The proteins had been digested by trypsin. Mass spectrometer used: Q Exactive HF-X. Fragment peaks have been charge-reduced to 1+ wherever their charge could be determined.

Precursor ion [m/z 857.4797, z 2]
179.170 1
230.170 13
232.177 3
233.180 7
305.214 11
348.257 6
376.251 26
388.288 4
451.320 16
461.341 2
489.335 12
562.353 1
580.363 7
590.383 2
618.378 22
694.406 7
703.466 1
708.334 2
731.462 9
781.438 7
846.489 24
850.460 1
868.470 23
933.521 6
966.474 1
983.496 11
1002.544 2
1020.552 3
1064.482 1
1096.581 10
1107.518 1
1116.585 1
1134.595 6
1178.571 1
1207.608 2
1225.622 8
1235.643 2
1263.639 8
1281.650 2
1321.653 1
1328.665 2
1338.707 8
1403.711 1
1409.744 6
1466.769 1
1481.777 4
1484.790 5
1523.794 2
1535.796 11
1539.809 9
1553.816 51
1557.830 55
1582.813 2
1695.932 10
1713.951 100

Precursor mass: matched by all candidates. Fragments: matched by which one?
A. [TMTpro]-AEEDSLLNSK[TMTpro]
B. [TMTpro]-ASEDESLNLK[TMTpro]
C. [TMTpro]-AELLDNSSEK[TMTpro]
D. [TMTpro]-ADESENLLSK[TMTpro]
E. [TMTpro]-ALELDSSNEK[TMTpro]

E, that is, [TMTpro]-ALELDSSNEK[TMTpro]. b and y ion matches: 4 for A, 4 for B, 12 for C, 4 for D and 18 for E.

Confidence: secure, 99%
Marked peaks: 451.320 (y1), 580.363 (y2), 694.406 (y3), 781.438 (y4), 868.470 (y5), 983.496 (y6), 1096.581 (y7), 1225.622 (y8), 1338.707 (y9), 376.251 (b1), 489.335 (b2), 618.378 (b3), 731.462 (b4), 846.489 (b5), 933.521 (b6), 1020.552 (b7), 1134.595 (b8), 1263.639 (b9), 562.353 (y2-H2O), 850.460 (y5-H2O), 966.474 (y6-NH3), 1207.608 (y8-H2O), 1002.544 (b7-H2O), 1116.585 (b8-H2O), 348.257 (a1), 461.341 (a2), 590.383 (a3), 703.466 (a4), 1235.643 (a9), 1713.951 (prec), 305.214 (cleaved tag)